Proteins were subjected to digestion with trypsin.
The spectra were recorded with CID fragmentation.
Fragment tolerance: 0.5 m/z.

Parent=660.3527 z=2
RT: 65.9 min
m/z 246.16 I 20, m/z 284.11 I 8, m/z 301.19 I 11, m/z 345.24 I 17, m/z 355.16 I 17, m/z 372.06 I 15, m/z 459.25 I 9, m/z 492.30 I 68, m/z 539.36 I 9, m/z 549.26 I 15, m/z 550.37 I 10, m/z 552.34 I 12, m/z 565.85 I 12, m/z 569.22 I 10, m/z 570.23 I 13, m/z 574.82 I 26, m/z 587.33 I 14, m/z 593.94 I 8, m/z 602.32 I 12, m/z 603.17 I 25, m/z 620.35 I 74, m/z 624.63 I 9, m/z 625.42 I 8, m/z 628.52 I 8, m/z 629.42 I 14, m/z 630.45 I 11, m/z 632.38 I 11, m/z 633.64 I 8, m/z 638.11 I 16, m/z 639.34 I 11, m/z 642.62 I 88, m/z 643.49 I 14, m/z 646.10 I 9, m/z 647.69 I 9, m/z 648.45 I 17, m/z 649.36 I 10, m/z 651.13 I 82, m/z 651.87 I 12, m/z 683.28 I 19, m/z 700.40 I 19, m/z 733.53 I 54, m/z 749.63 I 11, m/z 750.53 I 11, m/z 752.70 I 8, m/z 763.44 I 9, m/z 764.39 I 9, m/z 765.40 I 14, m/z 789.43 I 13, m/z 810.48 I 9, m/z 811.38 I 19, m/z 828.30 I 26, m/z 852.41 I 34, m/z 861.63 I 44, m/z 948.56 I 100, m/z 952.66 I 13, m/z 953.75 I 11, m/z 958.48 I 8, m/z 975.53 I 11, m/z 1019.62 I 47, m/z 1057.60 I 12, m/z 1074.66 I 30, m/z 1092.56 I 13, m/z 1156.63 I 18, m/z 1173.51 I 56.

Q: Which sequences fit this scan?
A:
#1 GNEASQLQFVVK: confident

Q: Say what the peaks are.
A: 246.16 [y2+], 284.11 [b3-NH3+], 301.19 [b3+], 345.24 [y3+], 355.16 [b4-NH3+], 372.06 [b4+], 459.25 [b5+], 492.30 [y4+], 569.22 [b6-H2O+], 570.23 [b6-NH3+], 574.82 [y10++], 587.33 [b6+], 602.32 [y5-H2O+], 620.35 [y5+], 651.13 [parent-H2O++], 683.28 [b7-NH3+], 700.40 [b7+], 733.53 [y6+], 810.48 [b8-H2O+], 811.38 [b8-NH3+], 828.30 [b8+], 861.63 [y7+], 948.56 [y8+], 958.48 [b9-NH3+], 975.53 [b9+], 1019.62 [y9+], 1074.66 [b10+], 1156.63 [b11-NH3+], 1173.51 [b11+]